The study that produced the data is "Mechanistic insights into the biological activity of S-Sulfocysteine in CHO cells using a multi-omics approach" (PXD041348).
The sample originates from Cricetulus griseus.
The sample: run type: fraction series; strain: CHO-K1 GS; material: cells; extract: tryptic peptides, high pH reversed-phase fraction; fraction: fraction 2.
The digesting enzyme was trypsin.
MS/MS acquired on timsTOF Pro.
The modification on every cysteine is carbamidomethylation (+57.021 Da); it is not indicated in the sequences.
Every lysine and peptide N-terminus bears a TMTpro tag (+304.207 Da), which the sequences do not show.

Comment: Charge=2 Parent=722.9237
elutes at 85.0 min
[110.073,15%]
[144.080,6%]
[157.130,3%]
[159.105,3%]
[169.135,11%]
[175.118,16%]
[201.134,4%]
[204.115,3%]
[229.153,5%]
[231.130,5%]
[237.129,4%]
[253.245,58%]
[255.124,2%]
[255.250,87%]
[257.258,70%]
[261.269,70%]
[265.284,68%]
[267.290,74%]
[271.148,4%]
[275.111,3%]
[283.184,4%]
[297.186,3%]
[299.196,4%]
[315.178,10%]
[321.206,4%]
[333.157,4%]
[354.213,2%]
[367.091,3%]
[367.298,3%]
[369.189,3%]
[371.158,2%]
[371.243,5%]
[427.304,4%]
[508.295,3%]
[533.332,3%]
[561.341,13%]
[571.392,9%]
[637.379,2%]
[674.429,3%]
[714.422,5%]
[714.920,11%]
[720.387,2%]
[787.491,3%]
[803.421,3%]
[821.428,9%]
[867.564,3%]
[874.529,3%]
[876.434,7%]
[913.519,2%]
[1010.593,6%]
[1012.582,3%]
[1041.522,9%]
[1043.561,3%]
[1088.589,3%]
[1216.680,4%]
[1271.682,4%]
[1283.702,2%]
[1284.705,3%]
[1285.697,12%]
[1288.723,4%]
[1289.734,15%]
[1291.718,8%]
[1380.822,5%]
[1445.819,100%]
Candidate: QQLLSAEPVR
How sure: fairly confident, 90%
Other contenders: n/a
Formula: C57[13C]7H110N16[15N]2O19 | Error: -2.9 ppm | Explained intensity: 7% | Bonds covered: 7 of 9 | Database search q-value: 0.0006 | Order not fixed by the main ion series: A6-E7, P8-V9
Peak annotations:
175.118,y1
354.213,y3-NH3
371.243,y3
533.332,a2
561.341,b2
674.429,b3
714.422,precursor-NH3(2+)
787.491,b4
874.529,b5
1012.582,y9